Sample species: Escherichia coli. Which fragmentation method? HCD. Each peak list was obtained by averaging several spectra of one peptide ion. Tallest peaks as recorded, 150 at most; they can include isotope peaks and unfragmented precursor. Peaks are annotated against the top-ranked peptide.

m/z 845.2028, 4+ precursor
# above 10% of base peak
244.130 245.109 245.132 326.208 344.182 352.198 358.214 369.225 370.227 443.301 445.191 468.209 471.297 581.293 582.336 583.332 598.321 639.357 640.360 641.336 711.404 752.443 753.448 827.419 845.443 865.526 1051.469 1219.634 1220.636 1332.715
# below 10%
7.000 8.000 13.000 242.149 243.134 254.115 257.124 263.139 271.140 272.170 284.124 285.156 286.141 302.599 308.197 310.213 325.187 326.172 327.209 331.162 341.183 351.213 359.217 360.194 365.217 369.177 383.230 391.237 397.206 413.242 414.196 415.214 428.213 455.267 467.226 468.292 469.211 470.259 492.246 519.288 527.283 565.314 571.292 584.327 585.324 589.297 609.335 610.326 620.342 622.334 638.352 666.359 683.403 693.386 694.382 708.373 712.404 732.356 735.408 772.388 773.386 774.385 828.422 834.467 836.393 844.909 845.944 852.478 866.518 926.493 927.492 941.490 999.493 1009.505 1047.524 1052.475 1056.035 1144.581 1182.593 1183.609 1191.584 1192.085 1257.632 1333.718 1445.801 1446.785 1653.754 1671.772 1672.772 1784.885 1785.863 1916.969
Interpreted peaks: y2+ +PR at 272.170, y3+ +P at 369.225, y4+ +V at 468.292, y5+ +N at 582.336, y6+ +G at 639.357, y7+ +L at 752.443, y8+ +L at 865.526, y18+++ at 694.382, b3+ +QAG at 257.124, b6+ +IDL at 598.321, b7+ +L at 711.404, b18++ at 999.493, b19++ +L at 1056.035, y3-H2O+ at 351.213, y5-NH3+ at 565.314, y6-NH3+ at 622.334, y7-NH3+ at 735.408, b4-H2O+ at 352.198, b5-H2O+ at 467.226, b5-NH3+ at 468.209, b6-NH3+ at 581.293, b7-H2O+ at 693.386, b19-NH3++ at 1047.524, b22-H2O++ at 1191.584, a7+ at 683.403, internal AGI at 242.149, internal GNV at 271.140, internal LGN at 285.156, internal GID at 286.141, internal LPV at 310.213, internal PVGD at 369.177, y3+ 13C at 370.227, b5-NH3+ 13C at 469.211, y6+ 13C at 640.360, b7+ 13C at 712.404, y7+ 13C at 753.448, y8+ 13C at 866.518, b22-H2O++ 13C at 1192.085
Best hit: QAGIDLLPVGDFAWYDHVLTTSLLLGNVPPR
Estimated probability: 0.90
PTMs: none
Molecular formula: C157H241N39O44
Share of listed intensity explained: 33%
Backbone bonds with an ion: 13 of 30